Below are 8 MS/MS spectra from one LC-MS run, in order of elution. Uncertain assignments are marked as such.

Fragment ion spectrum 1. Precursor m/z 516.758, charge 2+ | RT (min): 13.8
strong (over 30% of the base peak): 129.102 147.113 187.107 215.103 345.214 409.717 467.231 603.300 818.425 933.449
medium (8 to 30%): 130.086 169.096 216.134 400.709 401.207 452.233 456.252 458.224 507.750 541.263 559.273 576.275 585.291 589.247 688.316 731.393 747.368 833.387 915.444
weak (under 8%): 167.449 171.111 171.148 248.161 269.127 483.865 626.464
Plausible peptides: {"VDSKEEPTK": "very likely"}
Monoisotopic mass: 1031.5135 Da
Intensity explained: 83%
Protein match: Uncharacterized protein (RvY_09625-1, A0A1D1VA16)
Protein positions: 48-56
Protein's organism: Ramazzottius varieornatus
Residues the ladder does not order: none
Identified fragments: 129.10 [y1-H2O], 130.09 [y1-NH3], 147.11 [y1], 187.11 [a2], 215.10 [b2], 216.13 [internal SK], 248.16 [y2], 345.21 [y3], 400.71 [y7-H2O^2], 401.21 [y7-NH3^2], 409.72 [y7^2], 458.22 [y8-H2O^2], 467.23 [y8^2], 541.26 [b5-H2O], 559.27 [b5], 585.29 [y5-H2O], 603.30 [y5], 688.32 [b6], 731.39 [y6], 818.43 [y7], 915.44 [y8-H2O], 933.45 [y8]

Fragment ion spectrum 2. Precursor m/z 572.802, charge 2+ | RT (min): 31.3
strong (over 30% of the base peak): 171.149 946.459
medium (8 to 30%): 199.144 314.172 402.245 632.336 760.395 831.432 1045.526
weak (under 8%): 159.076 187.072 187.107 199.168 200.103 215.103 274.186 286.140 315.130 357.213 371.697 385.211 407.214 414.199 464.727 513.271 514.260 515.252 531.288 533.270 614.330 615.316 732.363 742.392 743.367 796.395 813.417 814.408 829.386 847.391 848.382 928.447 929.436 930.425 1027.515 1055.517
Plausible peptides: {"VVDAQTEQRV": "near certain"}
Monoisotopic mass: 1143.5884 Da
Intensity explained: 94%
Protein match: Glycine zipper domain-containing protein (RvY_10343-1, A0A1D1VCG1)
Protein positions: 89-98
Protein's organism: Ramazzottius varieornatus
Residues the ladder does not order: none
Identified fragments: 159.08 [internal DA-CO], 171.15 [a2], 187.07 [internal DA], 187.11 [internal VD-CO], 199.14 [b2], 200.10 [internal AQ], 215.10 [internal VD], 274.19 [y2], 286.14 [internal VDA], 314.17 [b3], 315.13 [internal DAQ], 357.21 [a4], 371.70 [y6-H2O^2], 385.21 [b4], 402.25 [y3], 407.21 [y7-H2O^2], 414.20 [internal VDAQ], 464.73 [y8-H2O^2], 513.27 [b5], 514.26 [b9^2], 531.29 [y4], 614.33 [y5-H2O], 615.32 [y5-NH3], 632.34 [y5], 742.39 [y6-H2O], 760.40 [y6], 813.42 [y7-H2O], 814.41 [y7-NH3], 831.43 [y7], 928.45 [y8-H2O], 929.44 [y8-NH3], 946.46 [y8], 1027.52 [b9], 1045.53 [y9]

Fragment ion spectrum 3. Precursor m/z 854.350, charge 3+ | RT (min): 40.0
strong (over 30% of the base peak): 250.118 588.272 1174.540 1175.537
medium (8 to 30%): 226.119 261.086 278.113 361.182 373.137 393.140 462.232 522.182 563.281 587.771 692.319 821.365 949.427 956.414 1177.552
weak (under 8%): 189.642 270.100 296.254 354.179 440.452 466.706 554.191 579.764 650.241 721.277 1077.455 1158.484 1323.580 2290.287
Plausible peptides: {"NYDEQADSQSTM(ox)PQQEETTGER via the M+1 peak": "near certain"}
Monoisotopic mass: 2559.0303 Da
Intensity explained: 84%
Protein match: Staphylococcal nuclease domain-containing protein 1 (RvY_09176-1, A0A1D1VD12)
Protein positions: 657-678
Protein's organism: Ramazzottius varieornatus
Residues the ladder does not order: N1-Y2, D7-M12, P13-Q14, G20-R22
Identified fragments: 226.12 [internal PQ], 250.12 [a2], 261.09 [b2-NH3], 278.11 [b2], 354.18 [internal PQQ], 361.18 [y3], 373.14 [internal DEQ], 393.14 [b3], 462.23 [y4], 466.71 [y8-NH3^2], 522.18 [b4], 563.28 [y5], 587.77 [y10^2], 588.27 [y10^2 iso1], 650.24 [b5], 692.32 [y6], 721.28 [b6], 821.37 [y7], 949.43 [y8], 1174.54 [y10], 1175.54 [y10 iso1]

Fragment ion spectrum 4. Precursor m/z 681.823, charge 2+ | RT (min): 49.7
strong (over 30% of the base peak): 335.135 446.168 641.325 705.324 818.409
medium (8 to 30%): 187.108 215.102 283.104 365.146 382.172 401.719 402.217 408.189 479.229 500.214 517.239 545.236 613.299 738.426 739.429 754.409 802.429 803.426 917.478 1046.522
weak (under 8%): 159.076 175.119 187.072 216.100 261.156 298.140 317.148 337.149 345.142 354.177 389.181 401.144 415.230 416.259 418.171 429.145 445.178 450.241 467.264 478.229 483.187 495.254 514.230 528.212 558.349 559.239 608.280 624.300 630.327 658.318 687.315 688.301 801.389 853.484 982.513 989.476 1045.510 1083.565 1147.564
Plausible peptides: {"YNGQ(-nh3)VLPEAM(ox)NK": "likely"}
Identified fragments: 261.16 [y2], 283.10 [internal NGQ(-nh3)], 298.14 [internal PEA], 335.14 [b3], 382.17 [internal NGQ(-nh3)V], 408.19 [y3], 415.23 [y4-CH4SO], 418.17 [a4], 429.15 [b4-NH3], 445.18 [internal PEAM(ox)], 446.17 [b4], 450.24 [y8-H2O^2], 479.23 [y4], 517.24 [a5], 528.21 [b5-NH3], 545.24 [b5], 630.33 [a6], 641.33 [y6-CH4SO], 658.32 [b6], 687.32 [y6-H2O], 688.30 [y6-NH3], 705.32 [y6], 754.41 [y7-CH4SO], 801.39 [y7-NH3], 818.41 [y7], 853.48 [y8-CH4SO], 917.48 [y8]

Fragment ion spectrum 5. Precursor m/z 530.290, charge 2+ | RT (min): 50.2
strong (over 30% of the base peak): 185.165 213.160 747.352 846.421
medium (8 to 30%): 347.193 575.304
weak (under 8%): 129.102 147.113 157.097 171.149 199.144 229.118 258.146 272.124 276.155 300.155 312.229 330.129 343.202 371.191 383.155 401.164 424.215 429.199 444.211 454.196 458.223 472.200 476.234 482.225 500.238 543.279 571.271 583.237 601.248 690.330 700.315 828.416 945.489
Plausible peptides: {"LVVGDVEAEK via the M+1 peak": "near certain"}
Monoisotopic mass: 1057.5655 Da
Intensity explained: 92%
Protein match: Endoplasmic reticulum transmembrane protein (RvY_05337-1, A0A1D1UUN3)
Protein positions: 228-237
Protein's organism: Ramazzottius varieornatus
Residues the ladder does not order: none
Identified fragments: 129.10 [y1-H2O], 147.11 [y1], 157.10 [internal VG], 171.15 [internal VV-CO], 185.17 [a2], 199.14 [internal VV], 213.16 [b2], 229.12 [internal VE], 258.15 [y2-H2O], 272.12 [internal VGD], 276.16 [y2], 300.16 [internal VEA], 312.23 [b3], 330.13 [internal EAE], 347.19 [y3], 371.19 [internal VVGD], 401.16 [internal GDVE], 429.20 [internal VEAE], 458.22 [y4-H2O], 476.23 [y4], 575.30 [y5], 690.33 [y6], 747.35 [y7], 828.42 [y8-H2O], 846.42 [y8], 945.49 [y9]

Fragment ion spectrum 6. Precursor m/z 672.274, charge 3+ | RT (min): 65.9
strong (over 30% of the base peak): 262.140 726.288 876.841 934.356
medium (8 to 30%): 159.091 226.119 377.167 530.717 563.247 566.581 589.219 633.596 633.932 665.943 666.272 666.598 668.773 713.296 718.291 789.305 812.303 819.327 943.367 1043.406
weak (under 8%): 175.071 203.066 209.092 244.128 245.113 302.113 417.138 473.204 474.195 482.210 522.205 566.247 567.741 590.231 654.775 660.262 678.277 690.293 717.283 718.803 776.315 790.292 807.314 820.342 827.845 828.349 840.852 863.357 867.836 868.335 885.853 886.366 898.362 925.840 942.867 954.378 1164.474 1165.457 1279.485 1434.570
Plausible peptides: {"DSDRDAERDFEDWDDK via the M+1 peak": "near certain"}
Monoisotopic mass: 2012.7984 Da
Intensity explained: 82%
Protein match: Vitellogenin domain-containing protein (RvY_01091-1, A0A1D1UL60)
Protein positions: 2152-2167
Protein's organism: Ramazzottius varieornatus
Residues the ladder does not order: none
Identified fragments: 159.09 [immonium W], 175.07 [a2], 203.07 [b2], 244.13 [y2-H2O], 245.11 [y2-NH3], 262.14 [y2], 302.11 [internal DW], 377.17 [y3], 417.14 [internal DWD], 473.20 [b8^2], 474.20 [b4], 522.21 [b9-NH3^2], 530.72 [b9^2], 563.25 [y4], 566.25 [y13^3], 566.58 [y13^3 iso1], 589.22 [b5], 633.60 [y15^3], 633.93 [y15^3 iso1], 660.26 [b6], 665.94 [prec-H2O^3], 666.27 [prec-NH3^3], 668.77 [b11^2], 678.28 [y5], 713.30 [y11^2], 717.28 [b12-H2O^2], 726.29 [b12^2], 789.31 [b7], 790.29 [y6-NH3], 807.31 [y6], 819.33 [b13^2], 867.84 [b14-H2O^2], 868.34 [b14-NH3^2], 876.84 [b14^2], 925.84 [b15-NH3^2], 934.36 [b15^2], 954.38 [y7], 1043.41 [b9-NH3]

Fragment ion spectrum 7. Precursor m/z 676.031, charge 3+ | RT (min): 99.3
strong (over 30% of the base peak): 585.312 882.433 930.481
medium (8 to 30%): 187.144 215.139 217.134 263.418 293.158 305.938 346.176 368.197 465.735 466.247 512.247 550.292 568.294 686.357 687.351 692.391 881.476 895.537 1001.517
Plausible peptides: {"LTPNGVLSIEAPFTPQANR via the M+1 peak": "very likely"}
Monoisotopic mass: 2024.0691 Da
Intensity explained: 52%
Protein match: HSP20-3 (RvY_03967-1, A0A1D1UZ79)
Protein positions: 149-167
Protein's organism: Ramazzottius varieornatus
Residues the ladder does not order: L1-T2, P3-I9, P12-F13, P15-R19
Identified fragments: 187.14 [a2], 215.14 [b2], 293.16 [y5^2], 346.18 [internal PFT], 585.31 [y5], 686.36 [y6], 895.54 [b9], 930.48 [y8], 1001.52 [y9]

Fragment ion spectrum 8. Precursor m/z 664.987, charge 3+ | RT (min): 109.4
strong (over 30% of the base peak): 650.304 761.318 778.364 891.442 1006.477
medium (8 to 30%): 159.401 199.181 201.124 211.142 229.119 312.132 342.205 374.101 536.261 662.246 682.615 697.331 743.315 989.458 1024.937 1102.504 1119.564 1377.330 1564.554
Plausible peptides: {"QDM(ox)VDGVLLDIQNNW(kyn)GR": "very likely"}
Monoisotopic mass: 1991.9371 Da
Intensity explained: 74%
Protein match: glutathione transferase (RvY_16447-1, A0A1D1VZB8)
Protein positions: 96-112
Protein's organism: Ramazzottius varieornatus
Residues the ladder does not order: Q1-G6, N14-R17
Identified fragments: 201.12 [internal LD-CO], 229.12 [internal LD], 342.21 [internal LLD], 374.10 [b3-NH3], 536.26 [y4], 650.30 [y5], 662.25 [b6], 761.32 [b7], 778.36 [y6], 891.44 [y7], 989.46 [y8-NH3], 1006.48 [y8], 1119.56 [y9]

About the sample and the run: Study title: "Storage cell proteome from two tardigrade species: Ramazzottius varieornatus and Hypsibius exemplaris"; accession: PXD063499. Species listed for the study: Ramazzottius varieornatus and Hypsibius exemplaris. Storage cells from 100 starved adults per replicate isolated in HBSS, filtered (35 µm), processed with iST kit (lysis, trypsin digestion); nanoLC C18 120 min gradient, Orbitrap Exploris 480 with FAIMS (CV -45/-60), DDA HCD. The sample: material: storage cells; treatment: starved 48 h. Digestion: trypsin. Spectra were acquired by HCD fragmentation; the instrument was Orbitrap Exploris 480.